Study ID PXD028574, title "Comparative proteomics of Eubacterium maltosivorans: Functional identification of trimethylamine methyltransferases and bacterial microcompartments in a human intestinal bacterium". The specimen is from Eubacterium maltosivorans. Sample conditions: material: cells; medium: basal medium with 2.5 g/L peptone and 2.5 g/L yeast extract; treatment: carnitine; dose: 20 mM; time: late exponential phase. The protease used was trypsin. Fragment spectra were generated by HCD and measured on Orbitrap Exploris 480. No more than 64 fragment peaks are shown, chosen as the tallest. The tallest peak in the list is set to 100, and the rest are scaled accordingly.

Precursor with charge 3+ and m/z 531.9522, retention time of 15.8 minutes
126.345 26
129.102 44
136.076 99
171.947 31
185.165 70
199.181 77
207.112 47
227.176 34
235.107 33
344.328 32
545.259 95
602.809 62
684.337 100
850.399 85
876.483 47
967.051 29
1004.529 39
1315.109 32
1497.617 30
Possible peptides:
1. LLYAEQTEEIKEK	90%
Formula: C71H116N16O25
Error: +3.1 ppm
Cleavages seen: 3 of 12
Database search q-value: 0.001
Source protein: HTH gntR-type domain-containing protein (CPZ25_016770, A0A4V1GMD5)
Taxon: Eubacterium maltosivorans
Measured neutral mass: 1592.835 Da
Explained peaks: y11++ = 684.337 | imm Y = 136.076 | a2 = 199.181 | y10++ = 602.809 | internal YA-CO = 207.112 | y1-H2O = 129.102 | y8 = 1004.529 | b2 = 227.176 | internal YA = 235.107